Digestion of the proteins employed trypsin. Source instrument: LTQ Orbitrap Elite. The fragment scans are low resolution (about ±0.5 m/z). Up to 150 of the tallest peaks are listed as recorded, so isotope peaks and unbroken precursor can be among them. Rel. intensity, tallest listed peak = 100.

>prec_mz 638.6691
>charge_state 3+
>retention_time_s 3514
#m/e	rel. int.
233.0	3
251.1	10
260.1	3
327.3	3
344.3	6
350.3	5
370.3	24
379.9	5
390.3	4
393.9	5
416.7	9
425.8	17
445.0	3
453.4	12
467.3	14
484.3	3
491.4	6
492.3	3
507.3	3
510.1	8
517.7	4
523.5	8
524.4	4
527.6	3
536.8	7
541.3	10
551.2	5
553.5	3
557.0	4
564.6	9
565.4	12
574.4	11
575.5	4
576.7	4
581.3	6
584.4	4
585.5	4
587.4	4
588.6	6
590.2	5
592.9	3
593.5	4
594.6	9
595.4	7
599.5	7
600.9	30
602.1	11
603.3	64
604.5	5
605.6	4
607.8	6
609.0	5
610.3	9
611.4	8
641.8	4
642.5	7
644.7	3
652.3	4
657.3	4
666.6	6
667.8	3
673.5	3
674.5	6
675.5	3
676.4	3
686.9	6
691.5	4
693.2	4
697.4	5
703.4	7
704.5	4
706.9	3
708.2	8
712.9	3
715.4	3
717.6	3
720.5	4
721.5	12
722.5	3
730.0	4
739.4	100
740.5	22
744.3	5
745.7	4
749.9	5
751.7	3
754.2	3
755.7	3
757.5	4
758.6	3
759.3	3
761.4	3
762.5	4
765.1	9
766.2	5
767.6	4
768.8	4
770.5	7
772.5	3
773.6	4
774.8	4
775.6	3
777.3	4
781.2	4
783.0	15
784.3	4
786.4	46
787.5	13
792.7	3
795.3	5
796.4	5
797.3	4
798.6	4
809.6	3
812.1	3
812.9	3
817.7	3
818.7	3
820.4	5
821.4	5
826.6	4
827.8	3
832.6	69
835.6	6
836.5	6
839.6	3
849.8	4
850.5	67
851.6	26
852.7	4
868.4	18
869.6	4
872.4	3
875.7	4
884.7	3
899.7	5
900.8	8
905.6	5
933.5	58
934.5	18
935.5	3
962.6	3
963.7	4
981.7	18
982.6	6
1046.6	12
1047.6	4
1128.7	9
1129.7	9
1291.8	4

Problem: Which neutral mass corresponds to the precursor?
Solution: The m/z less the proton mass (1.00728), all multiplied by 3, is 1912.985 Da.

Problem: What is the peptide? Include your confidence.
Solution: IHVC(+57.02)LYFIT(+27.99)PTGHSLK, probability 90%

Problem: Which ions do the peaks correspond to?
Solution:
  484.3 y4
  541.3 y5
  642.5 y6
  739.4 y7
  370.3 y7²⁺
  868.4 y8
  981.7 y9
  1128.7 y10
  783.0 y13²⁺
  832.6 y14²⁺
  900.8 y15²⁺
  251.1 b2
  350.3 b3
  786.4 b6
  933.5 b7
  1046.6 b8
  721.5 y7-H2O
  467.3 y4-NH3 or b7²⁺
  523.5 b13³⁺ or b8²⁺
  722.5 y7-H2O iso1
  740.5 y7 iso1
  787.5 b6 iso1
  869.6 y8 iso1
  934.5 b7 iso1
  982.6 y9 iso1
  1047.6 b8 iso1

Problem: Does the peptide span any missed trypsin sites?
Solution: No missed cleavages.

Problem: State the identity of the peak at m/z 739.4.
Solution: m/z 739.4 corresponds to y7, i.e. the last 7 residues (PTGHSLK), charge 1+.